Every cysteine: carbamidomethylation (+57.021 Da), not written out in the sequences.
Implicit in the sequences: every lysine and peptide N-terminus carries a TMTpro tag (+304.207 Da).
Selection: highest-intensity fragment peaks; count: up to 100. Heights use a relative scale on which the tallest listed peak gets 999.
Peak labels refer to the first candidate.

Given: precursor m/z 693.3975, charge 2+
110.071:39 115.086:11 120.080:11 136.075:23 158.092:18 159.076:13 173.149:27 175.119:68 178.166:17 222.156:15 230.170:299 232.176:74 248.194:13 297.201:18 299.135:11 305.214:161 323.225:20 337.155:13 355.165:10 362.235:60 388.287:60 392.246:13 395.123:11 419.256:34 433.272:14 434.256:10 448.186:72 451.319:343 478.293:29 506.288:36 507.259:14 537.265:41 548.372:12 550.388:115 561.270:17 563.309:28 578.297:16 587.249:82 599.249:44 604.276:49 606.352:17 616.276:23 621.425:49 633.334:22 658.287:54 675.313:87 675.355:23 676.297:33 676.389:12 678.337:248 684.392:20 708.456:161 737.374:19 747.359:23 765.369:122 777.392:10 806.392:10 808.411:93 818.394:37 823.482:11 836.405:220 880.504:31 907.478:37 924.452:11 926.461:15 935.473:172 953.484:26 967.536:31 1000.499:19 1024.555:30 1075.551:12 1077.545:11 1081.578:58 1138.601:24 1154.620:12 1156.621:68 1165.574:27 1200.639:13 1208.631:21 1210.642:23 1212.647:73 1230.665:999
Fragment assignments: y1 = 451.319 | y2 = 550.388 | y3 = 621.425 | y4 = 708.456 | y5 = 823.482 | y6 = 880.504 | y7 = 967.536 | y8 = 1024.555 | b1 = 362.235 | b2 = 419.256 | b3 = 506.288 | b4 = 563.309 | b5 = 678.337 | b6 = 765.369 | b7 = 836.405 | b8 = 935.473 | b6-H2O = 747.359 | b7-H2O = 818.394 | a3 = 478.293 | a6 = 737.374 | a7 = 808.411 | a8 = 907.478 | precursor-H2O(2+) = 684.392 | intact tag = 305.214
Hits:
1. GGSGDSAVK: very strong
Precursor error: -0.2 ppm
Explained intensity: 42%
Order not fixed by the main ion series: none

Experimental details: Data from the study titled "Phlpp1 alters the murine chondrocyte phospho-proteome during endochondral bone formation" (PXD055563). The sample comes from Mus musculus. The sample: material: chondrocytes; extract: total protein (unenriched); fraction: 03. Peptides were generated by digestion with trypsin. Instrument = Orbitrap Fusion Lumos.